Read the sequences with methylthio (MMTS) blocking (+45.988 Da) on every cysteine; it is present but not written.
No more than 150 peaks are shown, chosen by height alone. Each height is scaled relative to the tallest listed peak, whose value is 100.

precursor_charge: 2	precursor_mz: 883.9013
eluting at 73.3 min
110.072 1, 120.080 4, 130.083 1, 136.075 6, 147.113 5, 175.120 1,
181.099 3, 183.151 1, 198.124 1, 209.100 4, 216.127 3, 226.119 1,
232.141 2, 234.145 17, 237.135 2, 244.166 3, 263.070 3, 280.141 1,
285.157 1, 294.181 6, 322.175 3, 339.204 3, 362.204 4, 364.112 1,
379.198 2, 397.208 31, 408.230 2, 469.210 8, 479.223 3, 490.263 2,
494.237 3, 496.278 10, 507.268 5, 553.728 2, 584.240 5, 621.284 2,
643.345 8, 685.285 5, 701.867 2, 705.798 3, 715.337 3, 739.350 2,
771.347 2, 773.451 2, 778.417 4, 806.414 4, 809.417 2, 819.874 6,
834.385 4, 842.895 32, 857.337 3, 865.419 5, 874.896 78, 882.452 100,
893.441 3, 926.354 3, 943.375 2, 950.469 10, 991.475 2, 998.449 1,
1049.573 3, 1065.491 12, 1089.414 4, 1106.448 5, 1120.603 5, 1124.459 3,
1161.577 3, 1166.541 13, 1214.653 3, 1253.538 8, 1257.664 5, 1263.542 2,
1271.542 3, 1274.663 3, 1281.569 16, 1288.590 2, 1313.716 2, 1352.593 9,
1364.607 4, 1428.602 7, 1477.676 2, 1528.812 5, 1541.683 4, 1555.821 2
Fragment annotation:
147.113,y1
234.145,y2
397.208,y3
496.278,y4
643.345,y5
806.414,y6
893.441,y7
950.469,y8
1065.491,y9
1166.541,y10
1281.569,y11
1428.602,y12
1541.683,y13
771.347,y13²⁺
819.874,y14²⁺
226.119,b2
339.204,b3
1124.459,b10
1271.542,b11
379.198,y3-H2O
1263.542,y11-H2O
1364.607,y12-CH4SO
705.798,y12-H2O²⁺
739.350,y13-CH4SO²⁺
322.175,b3-NH3
469.210,b4-NH3
584.240,b5-NH3
685.285,b6-NH3
857.337,b8-NH3
943.375,b9-H2O
1106.448,b10-H2O
1352.593,b12-H2O
198.124,a2
874.896,p-H2O²⁺
263.070,int. M[Oxidation]D
120.080,imm(F)
136.075,imm(Y)
Top hit: QPIM[Oxidation]DTDGSYFVYSK, 99%
PTMs: oxidation on M4; Calculated mass: 1765.7869 Da; Precursor error: +0.6 ppm; Share of listed intensity explained: 54%; Backbone bonds with an ion: 14 of 14; Order not shown by the fragments: none

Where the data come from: Proteolysis was carried out with trypsin. Recorded on LTQ Orbitrap Elite.